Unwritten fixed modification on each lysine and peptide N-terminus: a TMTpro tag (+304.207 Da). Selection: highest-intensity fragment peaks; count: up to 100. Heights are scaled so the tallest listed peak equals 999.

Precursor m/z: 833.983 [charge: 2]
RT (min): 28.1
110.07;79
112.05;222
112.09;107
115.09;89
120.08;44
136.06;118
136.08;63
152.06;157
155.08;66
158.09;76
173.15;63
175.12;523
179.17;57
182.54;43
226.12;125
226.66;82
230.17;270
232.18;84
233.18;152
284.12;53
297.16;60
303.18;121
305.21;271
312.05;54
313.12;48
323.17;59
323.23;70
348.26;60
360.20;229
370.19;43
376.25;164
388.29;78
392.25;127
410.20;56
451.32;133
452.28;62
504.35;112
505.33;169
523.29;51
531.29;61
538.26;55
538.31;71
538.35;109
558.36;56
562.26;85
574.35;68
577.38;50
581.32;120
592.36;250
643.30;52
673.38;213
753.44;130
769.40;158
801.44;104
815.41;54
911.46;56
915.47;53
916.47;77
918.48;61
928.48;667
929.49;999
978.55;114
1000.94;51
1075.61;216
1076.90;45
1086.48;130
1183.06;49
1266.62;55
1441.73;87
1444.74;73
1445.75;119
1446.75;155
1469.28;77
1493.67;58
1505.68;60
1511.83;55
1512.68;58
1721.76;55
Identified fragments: 451.32 [y1 +K]; 538.35 [y2 +S]; 753.44 [y4 +SQ]; 978.55 [y6 +PQ]; 1075.61 [y7 +P]; 538.31 [y7++]; 392.25 [b1 +S]; 505.33 [b2 +L]; 592.36 [b3 +S]; 574.35 [b3-H2O]; 305.21 [whole tag]
Candidate: SLSPPQSQSK
Assignment confidence: probable
Runners-up: -
Modifications: only the fixed ones | Calculated mass: 1665.9547 Da | Bond coverage: 7 of 9 | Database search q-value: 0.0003 | Neutral mass: 1665.951 Da | Order not fixed by the main ion series: P5-Q6, S7-Q8

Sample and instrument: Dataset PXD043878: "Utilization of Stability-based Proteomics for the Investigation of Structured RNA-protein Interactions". Taxonomy: Homo sapiens. Recorded for this sample: strain: LNCaP; material: nuclear lysate. Proteolysis: trypsin. These are HCD spectra acquired on Orbitrap Exploris 480.